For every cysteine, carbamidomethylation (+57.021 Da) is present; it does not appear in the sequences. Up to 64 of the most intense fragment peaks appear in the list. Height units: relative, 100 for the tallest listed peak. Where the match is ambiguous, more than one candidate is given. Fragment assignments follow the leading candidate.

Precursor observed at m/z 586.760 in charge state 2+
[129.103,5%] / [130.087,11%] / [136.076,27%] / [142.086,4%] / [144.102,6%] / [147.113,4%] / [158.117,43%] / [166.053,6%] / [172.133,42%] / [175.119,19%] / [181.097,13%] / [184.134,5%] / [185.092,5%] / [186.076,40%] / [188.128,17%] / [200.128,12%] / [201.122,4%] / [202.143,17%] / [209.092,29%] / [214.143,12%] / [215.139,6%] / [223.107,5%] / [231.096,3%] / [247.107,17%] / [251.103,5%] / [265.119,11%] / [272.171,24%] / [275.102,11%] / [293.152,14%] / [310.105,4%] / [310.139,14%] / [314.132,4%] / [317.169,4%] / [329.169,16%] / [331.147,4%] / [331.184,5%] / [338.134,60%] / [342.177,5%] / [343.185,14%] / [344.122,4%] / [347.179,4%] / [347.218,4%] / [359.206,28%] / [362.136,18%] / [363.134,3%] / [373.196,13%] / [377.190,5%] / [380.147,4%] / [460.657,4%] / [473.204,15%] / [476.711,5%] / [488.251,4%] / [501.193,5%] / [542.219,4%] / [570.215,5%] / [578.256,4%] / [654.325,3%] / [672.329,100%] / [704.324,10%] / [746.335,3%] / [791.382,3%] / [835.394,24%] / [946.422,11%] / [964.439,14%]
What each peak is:
| m/z | ion |
|---|---|
| 175.12 | y1 +R |
| 272.17 | y2 +P |
| 359.21 | y3 +S |
| 488.25 | y4 +E |
| 293.15 | y5^2 +P |
| 672.33 | y6 +S |
| 835.39 | y7 +Y |
| 964.44 | y8 +E |
| 209.09 | b2 +(pyro)-QP |
| 338.13 | b3 +E |
| 501.19 | b4 +Y |
| 342.18 | y3-17 |
| 654.33 | y6-18 |
| 946.42 | y8-18 |
| 570.22 | b5-18 |
| 181.10 | a2 |
| 310.14 | a3 |
| 473.20 | a4 |
| 578.26 | prec-17^2 |
| 185.09 | int(SP) |
| 223.11 | int(YS-28) |
| 251.10 | int(YS) |
| 314.13 | int(SPE) |
| 362.14 | int(EYS-18) |
| 380.15 | int(EYS) |
| 136.08 | imm. Y |
Peptide call: (pyro)-QPEYSPESPR, probability 90%
Modifications: cyclisation to pyroglutamate on the N-terminus | Molecular formula: C51H73N13O19 | Monoisotopic mass: 1171.5146 Da | Explained intensity: 54% | Protein match: Coiled-coil domain-containing protein 86 (CCDC86, Q9H6F5) | Observed mass: 1171.505 Da | Residues whose order the peaks leave open: Q1-P2

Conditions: The origin of the sample is Homo sapiens. Recorded for this sample: run type: fraction series; strain: HEK293; material: cells; fraction: 03. Enzyme: trypsin. Fragmented by HCD.